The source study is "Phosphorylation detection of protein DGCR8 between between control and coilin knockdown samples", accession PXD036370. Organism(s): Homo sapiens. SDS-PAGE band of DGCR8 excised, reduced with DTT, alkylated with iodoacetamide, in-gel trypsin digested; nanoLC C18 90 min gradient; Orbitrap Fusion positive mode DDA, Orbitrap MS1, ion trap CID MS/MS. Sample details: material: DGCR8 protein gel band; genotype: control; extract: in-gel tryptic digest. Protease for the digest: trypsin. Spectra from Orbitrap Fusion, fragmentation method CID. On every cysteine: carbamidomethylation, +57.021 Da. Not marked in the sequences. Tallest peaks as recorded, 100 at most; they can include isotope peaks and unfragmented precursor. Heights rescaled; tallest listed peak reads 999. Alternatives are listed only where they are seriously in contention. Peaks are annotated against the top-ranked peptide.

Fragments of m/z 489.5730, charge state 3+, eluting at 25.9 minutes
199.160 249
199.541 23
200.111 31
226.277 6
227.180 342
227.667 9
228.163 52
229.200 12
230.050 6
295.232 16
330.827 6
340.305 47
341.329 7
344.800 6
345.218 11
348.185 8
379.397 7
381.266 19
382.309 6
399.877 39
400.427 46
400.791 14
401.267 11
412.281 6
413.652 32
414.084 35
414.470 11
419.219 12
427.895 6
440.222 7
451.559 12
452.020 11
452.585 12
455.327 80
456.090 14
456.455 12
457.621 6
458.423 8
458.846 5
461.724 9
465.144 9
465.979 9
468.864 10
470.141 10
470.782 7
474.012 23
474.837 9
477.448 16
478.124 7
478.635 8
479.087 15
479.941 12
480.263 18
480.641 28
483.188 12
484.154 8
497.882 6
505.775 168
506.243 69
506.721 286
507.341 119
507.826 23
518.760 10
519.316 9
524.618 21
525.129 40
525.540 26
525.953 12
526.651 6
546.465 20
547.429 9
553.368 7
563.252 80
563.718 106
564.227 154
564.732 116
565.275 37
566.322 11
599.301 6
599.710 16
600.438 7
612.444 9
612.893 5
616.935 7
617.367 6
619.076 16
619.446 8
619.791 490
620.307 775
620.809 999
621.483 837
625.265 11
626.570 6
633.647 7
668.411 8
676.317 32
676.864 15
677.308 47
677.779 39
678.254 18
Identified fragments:
* 506.72 = y9++
* 564.23 = y10++
* 677.31 = y12++
* 227.18 = b2
* 564.73 = y10++ isotope
Leading candidate: LLIDPN[Deamidated]CSGHSPR (50%) or other (50%)